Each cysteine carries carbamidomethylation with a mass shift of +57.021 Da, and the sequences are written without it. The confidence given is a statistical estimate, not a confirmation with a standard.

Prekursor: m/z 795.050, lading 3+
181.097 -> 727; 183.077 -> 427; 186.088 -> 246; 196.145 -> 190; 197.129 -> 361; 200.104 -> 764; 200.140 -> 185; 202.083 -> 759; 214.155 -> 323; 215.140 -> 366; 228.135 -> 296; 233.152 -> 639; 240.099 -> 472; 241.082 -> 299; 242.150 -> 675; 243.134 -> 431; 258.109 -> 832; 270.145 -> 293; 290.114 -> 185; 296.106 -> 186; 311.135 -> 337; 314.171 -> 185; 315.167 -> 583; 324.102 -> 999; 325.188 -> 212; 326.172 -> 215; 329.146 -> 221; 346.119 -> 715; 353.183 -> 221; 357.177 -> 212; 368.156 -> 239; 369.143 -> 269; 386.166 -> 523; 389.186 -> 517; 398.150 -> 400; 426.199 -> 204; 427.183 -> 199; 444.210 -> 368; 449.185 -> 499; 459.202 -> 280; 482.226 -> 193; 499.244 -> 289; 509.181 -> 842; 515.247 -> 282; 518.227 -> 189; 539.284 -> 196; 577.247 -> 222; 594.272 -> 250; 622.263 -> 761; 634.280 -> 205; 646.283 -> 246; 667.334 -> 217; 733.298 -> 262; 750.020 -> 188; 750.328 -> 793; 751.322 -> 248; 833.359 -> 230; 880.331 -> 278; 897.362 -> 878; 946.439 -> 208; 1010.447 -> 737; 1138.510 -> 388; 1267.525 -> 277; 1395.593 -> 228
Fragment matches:
233.152  y2
324.102  b2
509.181  b4
622.263  b5
750.328  b6
897.362  b7
1010.447  b8
1138.510  b9
1267.525  b10
1395.593  b11
215.140  y2-H2O
733.298  b6-NH3
833.359  b7-CH4SO
880.331  b7-NH3
296.106  a2
594.272  a5
311.135  internal EAQ-H2O
314.171  internal LEA
315.167  internal ISN
329.146  internal EAQ
346.119  internal CGQ
357.177  internal NLE
368.156  internal QEQ-H2O
386.166  internal QEQ
389.186  internal LQM(ox)
444.210  internal SNLE
459.202  internal CGQL
518.227  internal M(ox)IQE
Top hit: YCGQLQM(ox)IQEQISNLEAQIT
Assignment confidence: 99%
Not ruled out: none close
Modifications: oxidation on M7
Chemical formula: C100H163N27O36S2
Monoisotopic mass: 2382.1195 Da
Backbone bonds with an ion: 10 of 19
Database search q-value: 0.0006
Taxon: Homo sapiens
Order not shown by the fragments: Y1-C2, G3-Q4, I12-Q18, I19-T20

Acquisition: In terms of species, the sample is from Plasmodium falciparum 3D7. Conditions of this sample: material: parasite lysate (asexual erythrocytic stages); genotype: PfCullin-1 GFP knock-in; treatment: GFP-Trap immunoprecipitation; time: asynchronous culture; medium: RPMI 1640-albumax with human erythrocytes; extract: GFP-Trap eluate, in-gel tryptic digest. Digestion was done with trypsin. Spectra were acquired by HCD fragmentation; the instrument was Q Exactive HF.